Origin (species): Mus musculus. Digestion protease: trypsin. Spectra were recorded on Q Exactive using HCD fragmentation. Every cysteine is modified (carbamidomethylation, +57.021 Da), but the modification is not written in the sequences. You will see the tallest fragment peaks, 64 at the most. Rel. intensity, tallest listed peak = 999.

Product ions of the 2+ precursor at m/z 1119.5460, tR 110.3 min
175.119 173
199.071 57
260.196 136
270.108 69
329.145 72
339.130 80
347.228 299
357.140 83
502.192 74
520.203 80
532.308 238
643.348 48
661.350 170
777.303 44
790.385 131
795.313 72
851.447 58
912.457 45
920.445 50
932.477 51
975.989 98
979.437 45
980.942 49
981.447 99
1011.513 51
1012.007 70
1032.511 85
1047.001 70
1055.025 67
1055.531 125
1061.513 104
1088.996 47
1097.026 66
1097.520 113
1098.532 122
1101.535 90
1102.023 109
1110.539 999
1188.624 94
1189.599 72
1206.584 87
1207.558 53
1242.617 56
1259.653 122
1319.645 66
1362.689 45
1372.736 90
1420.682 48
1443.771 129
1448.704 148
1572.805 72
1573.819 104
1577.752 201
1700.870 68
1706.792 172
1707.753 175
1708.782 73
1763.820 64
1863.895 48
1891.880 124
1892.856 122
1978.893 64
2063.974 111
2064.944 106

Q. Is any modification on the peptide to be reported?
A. No, there is none to report.

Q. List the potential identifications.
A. ESASYQEALARLEEEGQSLK
How sure: almost certain, 99%

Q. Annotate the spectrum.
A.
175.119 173 unassigned
199.071 57 b2-H2O
260.196 136 y2
270.108 69 b3-H2O
329.145 72 internal QEA
339.130 80 unassigned
347.228 299 y3
357.140 83 b4-H2O
502.192 74 unassigned
520.203 80 b5-H2O
532.308 238 y5
643.348 48 y6-H2O
661.350 170 y6
777.303 44 b7-H2O
790.385 131 y7
795.313 72 b7
851.447 58 unassigned
912.457 45 unassigned
920.445 50 unassigned
932.477 51 y16 2+
975.989 98 y17 2+
979.437 45 b9
980.942 49 b18-H2O 2+
981.447 99 b18-NH3 2+
1011.513 51 y18 2+
1012.007 70 y18 2+ iso1
1032.511 85 y9
1047.001 70 unassigned
1055.025 67 y19 2+
1055.531 125 y19 2+ iso1
1061.513 104 unassigned
1088.996 47 unassigned
1097.026 66 unassigned
1097.520 113 unassigned
1098.532 122 unassigned
1101.535 90 unassigned
1102.023 109 unassigned
1110.539 999 prec-H2O 2+
1188.624 94 y10
1189.599 72 unassigned
1206.584 87 b11
1207.558 53 unassigned
1242.617 56 y11-NH3
1259.653 122 y11
1319.645 66 b12
1362.689 45 unassigned
1372.736 90 y12
1420.682 48 unassigned
1443.771 129 y13
1448.704 148 b13
1572.805 72 y14
1573.819 104 y14 iso1
1577.752 201 b14
1700.870 68 y15
1706.792 172 b15
1707.753 175 unassigned
1708.782 73 unassigned
1763.820 64 b16
1863.895 48 unassigned
1891.880 124 b17
1892.856 122 unassigned
1978.893 64 b18
2063.974 111 unassigned
2064.944 106 unassigned